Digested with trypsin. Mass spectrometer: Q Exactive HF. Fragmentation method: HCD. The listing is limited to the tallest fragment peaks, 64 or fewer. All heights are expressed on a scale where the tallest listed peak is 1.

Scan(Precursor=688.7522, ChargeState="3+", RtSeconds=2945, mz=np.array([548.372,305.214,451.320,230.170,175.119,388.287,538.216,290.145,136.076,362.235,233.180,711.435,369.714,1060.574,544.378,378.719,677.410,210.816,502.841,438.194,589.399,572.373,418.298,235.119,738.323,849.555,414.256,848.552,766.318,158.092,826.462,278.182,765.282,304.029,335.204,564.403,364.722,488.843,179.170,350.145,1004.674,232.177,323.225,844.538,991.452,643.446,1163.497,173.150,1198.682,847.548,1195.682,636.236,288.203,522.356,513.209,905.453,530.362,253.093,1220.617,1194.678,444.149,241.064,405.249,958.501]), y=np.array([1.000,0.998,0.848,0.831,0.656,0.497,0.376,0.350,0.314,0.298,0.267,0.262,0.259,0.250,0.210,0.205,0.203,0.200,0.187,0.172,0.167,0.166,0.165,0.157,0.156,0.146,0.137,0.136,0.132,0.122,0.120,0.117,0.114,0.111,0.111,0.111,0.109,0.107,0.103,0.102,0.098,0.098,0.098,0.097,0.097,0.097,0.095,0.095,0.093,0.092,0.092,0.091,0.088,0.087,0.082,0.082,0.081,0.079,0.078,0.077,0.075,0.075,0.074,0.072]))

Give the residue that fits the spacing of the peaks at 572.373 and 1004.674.
Gap 432.301: lysine (K) with a TMTpro tag, residue mass 432.302.

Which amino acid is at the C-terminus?
Lysine (K).

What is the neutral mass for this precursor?
2063.235 Da, the result of (m/z minus 1.00728) times 3.

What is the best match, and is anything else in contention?
[TMTpro]-GPLK[TMTpro]PHDYPK[TMTpro]
Est. probability: 0.99

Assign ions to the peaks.
136.076 -> imm. Y, 305.214 -> whole tag, 350.145 -> int PHD, 362.235 -> b1, 451.320 -> y1, 502.841 -> b4++, 513.209 -> int PHDY, 530.362 -> y2-H2O, 544.378 -> a3, 548.372 -> y2, 572.373 -> b3, 643.446 -> int PLK[TMTpro], 677.410 -> b7++, 711.435 -> y3, 826.462 -> y4, 1004.674 -> b4, 1060.574 -> y6

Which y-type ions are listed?
y1, y2, y3, y4 and y6.

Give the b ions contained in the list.
b1, b3, b4 and b7.